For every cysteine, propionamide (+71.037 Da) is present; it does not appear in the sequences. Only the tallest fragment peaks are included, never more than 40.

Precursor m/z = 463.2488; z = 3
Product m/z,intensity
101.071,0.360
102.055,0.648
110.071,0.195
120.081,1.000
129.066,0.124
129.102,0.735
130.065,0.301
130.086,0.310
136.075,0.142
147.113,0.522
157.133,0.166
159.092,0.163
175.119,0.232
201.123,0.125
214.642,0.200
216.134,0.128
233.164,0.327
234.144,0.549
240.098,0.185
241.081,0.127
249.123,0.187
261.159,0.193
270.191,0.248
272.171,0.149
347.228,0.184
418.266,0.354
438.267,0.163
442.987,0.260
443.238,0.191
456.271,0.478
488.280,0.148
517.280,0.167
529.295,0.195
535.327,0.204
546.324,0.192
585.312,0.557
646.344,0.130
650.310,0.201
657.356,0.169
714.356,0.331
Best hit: RLWEEQQAISK [confident]
Modifications: none
Chemical formula: C61H98N18O19
Monoisotopic mass: 1386.7256 Da
Cleavages seen: 9 of 10
Taxon: Bos taurus
Residues whose order the peaks leave open: R1-L2
Peak annotations:
y1-H2O+: 129.102
immonium E: 102.055
b4+: 585.312
y2+: 234.144
y1+: 147.113
b3+: 456.271
immonium Q: 101.071
y4+: 418.266
b5+: 714.356
y1-NH3+: 130.086
b2+: 270.191
y5-NH3+: 529.295
y5+: 546.324
y3+: 347.228
y6-NH3+: 657.356
immonium W: 159.092
y2-H2O+: 216.134
y4-NH3++: 201.123

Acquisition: The sample was prepared from Bos taurus. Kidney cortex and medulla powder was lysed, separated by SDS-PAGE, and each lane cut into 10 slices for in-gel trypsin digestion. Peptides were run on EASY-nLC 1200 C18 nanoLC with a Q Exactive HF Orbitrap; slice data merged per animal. Recorded for this sample: strain: German Holstein; material: kidney cortex and medulla; medium: total mixed ration, 15% crude protein. Digestion was done with trypsin. The spectra were recorded on Q Exactive HF.